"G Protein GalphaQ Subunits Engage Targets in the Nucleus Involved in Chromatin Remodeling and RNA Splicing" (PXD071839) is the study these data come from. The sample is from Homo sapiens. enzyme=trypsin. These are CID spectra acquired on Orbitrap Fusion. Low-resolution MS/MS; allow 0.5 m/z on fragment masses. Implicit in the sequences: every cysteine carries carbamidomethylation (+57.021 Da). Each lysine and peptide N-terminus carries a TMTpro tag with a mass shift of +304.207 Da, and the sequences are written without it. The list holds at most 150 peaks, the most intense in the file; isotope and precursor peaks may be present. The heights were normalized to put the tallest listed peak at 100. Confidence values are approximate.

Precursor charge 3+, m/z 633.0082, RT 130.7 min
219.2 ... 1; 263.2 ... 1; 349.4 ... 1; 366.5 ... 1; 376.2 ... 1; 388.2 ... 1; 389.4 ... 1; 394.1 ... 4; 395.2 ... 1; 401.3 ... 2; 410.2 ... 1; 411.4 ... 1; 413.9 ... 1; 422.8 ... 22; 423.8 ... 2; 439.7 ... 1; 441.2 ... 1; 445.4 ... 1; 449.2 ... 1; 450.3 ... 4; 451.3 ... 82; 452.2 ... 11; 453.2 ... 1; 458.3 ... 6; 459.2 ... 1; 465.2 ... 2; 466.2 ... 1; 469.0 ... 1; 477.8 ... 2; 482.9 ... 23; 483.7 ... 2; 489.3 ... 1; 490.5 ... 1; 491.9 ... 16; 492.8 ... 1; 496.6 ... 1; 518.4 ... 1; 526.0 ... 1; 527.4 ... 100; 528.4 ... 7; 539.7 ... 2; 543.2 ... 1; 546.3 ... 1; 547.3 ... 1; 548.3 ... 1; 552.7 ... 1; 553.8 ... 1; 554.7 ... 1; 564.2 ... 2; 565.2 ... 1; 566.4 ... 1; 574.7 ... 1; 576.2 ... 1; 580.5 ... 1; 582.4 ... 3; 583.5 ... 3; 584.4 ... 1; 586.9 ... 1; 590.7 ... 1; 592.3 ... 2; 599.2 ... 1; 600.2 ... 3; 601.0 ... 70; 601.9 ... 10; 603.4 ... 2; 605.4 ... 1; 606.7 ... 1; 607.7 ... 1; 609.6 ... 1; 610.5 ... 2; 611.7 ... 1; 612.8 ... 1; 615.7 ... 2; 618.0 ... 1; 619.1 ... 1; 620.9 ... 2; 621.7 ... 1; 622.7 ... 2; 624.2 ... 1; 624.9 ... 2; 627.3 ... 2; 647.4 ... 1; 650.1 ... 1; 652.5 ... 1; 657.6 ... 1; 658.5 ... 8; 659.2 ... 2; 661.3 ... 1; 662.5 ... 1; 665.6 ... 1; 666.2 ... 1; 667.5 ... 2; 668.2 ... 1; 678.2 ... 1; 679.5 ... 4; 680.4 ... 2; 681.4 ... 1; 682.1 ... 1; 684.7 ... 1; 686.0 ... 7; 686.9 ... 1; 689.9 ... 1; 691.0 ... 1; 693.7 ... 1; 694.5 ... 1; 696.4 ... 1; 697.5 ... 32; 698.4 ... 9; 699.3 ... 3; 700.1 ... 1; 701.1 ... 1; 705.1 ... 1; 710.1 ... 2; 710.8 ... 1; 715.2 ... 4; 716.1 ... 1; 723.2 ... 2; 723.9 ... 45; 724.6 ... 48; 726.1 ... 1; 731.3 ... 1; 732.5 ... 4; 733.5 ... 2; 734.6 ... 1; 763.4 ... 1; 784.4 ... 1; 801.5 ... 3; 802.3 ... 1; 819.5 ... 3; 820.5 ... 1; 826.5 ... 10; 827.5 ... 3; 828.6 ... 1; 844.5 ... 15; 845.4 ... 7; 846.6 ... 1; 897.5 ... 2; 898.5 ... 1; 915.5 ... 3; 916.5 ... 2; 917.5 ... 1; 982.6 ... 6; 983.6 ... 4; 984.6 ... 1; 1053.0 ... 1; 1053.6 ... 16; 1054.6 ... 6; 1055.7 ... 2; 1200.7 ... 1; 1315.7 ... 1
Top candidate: NALESYAFN[Deamidated]MK [0.99]
Elemental formula: C73[13C]14H135N15[15N]4O25S; Order not shown by the fragments: N1-L3
What each peak is: y1+ (451.3), y2+ (582.4), y3+ (697.5), y4+ (844.5), y4++ (422.8), y5+ (915.5), y5++ (458.3), b3+ (603.4), b4+ (732.5), b5+ (819.5), b6+ (982.6), b6++ (491.9), b7+ (1053.6), b7++ (527.4), b8++ (601.0), b9++ (658.5), b10++ (723.9), y3-H2O+ (679.5), y4-H2O+ (826.5), b5-H2O+ (801.5), b5-H2O++ (401.3), b6-H2O++ (482.9), y1+ isotope (452.2), y3-H2O+ isotope (680.4), y3+ isotope (698.4), b4+ isotope (733.5), b5-H2O+ isotope (802.3), b5+ isotope (820.5), y4+ isotope (845.4), y5+ isotope (916.5), b6+ isotope (983.6), b7+ isotope (1054.6)